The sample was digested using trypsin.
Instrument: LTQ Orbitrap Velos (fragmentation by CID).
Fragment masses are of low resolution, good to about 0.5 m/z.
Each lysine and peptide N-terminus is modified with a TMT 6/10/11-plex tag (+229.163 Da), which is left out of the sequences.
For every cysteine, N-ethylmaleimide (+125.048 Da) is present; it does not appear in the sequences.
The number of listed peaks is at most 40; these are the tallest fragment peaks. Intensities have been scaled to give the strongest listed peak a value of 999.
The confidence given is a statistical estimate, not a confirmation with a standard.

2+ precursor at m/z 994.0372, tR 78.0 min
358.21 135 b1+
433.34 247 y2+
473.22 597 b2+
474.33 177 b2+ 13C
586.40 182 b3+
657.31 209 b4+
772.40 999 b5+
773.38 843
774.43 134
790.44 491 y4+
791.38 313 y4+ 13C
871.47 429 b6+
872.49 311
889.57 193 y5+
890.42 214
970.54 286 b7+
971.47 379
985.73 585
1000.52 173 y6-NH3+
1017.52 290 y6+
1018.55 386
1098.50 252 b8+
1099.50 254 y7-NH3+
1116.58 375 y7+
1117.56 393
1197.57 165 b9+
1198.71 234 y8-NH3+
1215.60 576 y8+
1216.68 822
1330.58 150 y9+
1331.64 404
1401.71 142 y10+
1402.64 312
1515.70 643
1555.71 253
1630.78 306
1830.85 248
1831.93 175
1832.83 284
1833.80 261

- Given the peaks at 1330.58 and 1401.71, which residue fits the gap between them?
  The step is 71.13; alanine (A) has residue mass 71.04 and matches it.

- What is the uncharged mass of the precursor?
  By the relation M = (m/z − 1.00728) × 2, M is 1986.060 Da.

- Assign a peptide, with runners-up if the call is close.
  1) QDLADVVQVCEGK: very strong, 99%

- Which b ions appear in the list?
  b1, b2, b3, b4, b5, b6, b7, b8 and b9.

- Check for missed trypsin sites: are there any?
  Zero missed sites.